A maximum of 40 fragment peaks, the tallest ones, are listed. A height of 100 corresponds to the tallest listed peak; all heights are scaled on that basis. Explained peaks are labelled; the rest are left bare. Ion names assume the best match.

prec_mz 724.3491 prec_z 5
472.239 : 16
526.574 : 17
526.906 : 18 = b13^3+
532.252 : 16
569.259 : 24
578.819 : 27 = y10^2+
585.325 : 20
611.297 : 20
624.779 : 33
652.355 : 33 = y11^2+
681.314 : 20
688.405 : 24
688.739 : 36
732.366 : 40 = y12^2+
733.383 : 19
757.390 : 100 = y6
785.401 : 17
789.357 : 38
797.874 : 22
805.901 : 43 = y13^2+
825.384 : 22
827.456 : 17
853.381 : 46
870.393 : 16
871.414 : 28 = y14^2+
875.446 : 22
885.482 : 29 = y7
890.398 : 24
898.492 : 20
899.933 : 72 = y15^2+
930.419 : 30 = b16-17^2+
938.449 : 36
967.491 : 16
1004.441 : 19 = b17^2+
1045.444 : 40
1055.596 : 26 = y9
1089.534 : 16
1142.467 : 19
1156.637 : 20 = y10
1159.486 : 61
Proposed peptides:
1. K[+58.0055]EGSSHNWQHITDQIGMFC[+57.0215]FTGLKPEQVER | long shot, 30%

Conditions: Source organism: Mus musculus. The sample: genotype: wild type. Proteins were subjected to digestion with trypsin. For these measurements the instrument was Q Exactive Plus and fragmentation was done by HCD.